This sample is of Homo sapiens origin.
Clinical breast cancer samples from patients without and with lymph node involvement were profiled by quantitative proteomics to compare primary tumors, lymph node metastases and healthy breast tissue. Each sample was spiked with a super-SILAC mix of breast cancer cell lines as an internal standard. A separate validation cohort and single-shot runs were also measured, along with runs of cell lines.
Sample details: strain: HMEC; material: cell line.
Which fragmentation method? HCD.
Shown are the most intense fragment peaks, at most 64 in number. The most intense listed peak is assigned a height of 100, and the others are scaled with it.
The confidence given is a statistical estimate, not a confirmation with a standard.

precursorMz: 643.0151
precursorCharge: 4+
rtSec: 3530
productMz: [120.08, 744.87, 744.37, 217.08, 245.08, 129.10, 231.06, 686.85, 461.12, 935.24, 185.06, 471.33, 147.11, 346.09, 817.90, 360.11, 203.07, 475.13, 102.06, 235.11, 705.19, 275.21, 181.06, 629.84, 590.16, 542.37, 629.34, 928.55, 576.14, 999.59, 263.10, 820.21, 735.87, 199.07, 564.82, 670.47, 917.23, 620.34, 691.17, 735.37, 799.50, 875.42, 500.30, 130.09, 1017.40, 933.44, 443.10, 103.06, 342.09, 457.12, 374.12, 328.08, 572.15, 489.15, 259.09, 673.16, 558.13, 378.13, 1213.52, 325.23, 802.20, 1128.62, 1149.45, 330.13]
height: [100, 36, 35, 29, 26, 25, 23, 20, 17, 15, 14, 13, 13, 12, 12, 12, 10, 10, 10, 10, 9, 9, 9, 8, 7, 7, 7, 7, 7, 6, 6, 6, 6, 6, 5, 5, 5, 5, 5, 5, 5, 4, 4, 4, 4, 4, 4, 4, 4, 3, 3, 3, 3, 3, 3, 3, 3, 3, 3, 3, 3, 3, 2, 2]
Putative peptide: DEDDDDDDFDDEEAEEKAPVKK
P(correct): 99%
Other possibilities: none in contention
PTMs: none; Elemental formula: C104H153N25O51; Cleavages seen: 19 of 21; Species: Homo sapiens; Order not fixed by the main ion series: D1-E2, P19-V20
What each peak is: 120.08 -> immonium F, 744.87 -> y13++ M+1, 744.37 -> y13++, 217.08 -> a2, 245.08 -> b2, 129.10 -> y1-H2O, 231.06 -> int(DD), 686.85 -> y12++, 461.12 -> int(DDDD), 935.24 -> b8, 471.33 -> y4, 147.11 -> y1, 346.09 -> int(DDD), 817.90 -> y14++, 360.11 -> b3, 203.07 -> int(DD-CO), 475.13 -> b4, 102.06 -> immonium E, 235.11 -> int(DF-CO), 705.19 -> b6, 275.21 -> y2, 629.84 -> y11++ M+1, 590.16 -> b5, 542.37 -> y5, 629.34 -> y11++, 928.55 -> y8, 999.59 -> y9, 263.10 -> int(DF), 820.21 -> b7, 564.82 -> y10++, 670.47 -> y6, 917.23 -> b8-H2O, 620.34 -> y11-H2O++, 799.50 -> y7, 875.42 -> y15++, 500.30 -> y9++, 130.09 -> y1-NH3, 342.09 -> b3-H2O, 457.12 -> b4-H2O, 374.12 -> int(DEE), 572.15 -> b5-H2O, 489.15 -> int(DDEE), 259.09 -> int(EE), 378.13 -> int(DDF), 325.23 -> int(PVK), 802.20 -> b7-H2O, 330.13 -> int(EEA)